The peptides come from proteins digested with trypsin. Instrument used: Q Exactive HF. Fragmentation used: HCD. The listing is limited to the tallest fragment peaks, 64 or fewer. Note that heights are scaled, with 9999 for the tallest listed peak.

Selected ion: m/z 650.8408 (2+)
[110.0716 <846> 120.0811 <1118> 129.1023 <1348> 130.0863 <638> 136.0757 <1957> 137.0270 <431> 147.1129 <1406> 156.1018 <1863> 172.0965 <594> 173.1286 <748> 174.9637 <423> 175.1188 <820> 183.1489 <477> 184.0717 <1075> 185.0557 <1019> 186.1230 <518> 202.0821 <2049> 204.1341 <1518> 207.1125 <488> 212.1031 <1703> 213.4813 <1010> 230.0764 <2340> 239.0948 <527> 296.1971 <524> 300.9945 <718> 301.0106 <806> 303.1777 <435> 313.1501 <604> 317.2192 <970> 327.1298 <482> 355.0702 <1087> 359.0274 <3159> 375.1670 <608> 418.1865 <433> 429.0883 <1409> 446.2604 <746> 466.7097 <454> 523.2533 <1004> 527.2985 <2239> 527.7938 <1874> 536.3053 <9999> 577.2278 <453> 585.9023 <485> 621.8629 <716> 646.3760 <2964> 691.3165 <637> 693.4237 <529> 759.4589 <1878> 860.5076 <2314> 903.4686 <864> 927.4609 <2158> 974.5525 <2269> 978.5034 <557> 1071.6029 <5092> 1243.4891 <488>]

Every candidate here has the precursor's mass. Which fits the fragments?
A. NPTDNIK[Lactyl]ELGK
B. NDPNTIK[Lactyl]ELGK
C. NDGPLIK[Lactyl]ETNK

The peptide is NDPNTIK[Lactyl]ELGK (B).

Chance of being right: 90%
What each peak is:
y1	147.1129
y2	204.1341
y3	317.2192
y4	446.2604
y5	646.3760
y6	759.4589
y7	860.5076
y8	974.5525
y9	1071.6029
y9^2	536.3053
b2	230.0764
b3	327.1298
y1-H2O	129.1023
y1-NH3	130.0863
y2-H2O	186.1230
y9-H2O^2	527.2985
y9-NH3^2	527.7938
a2	202.0821
internal-PN	212.1031
internal-PNT	313.1501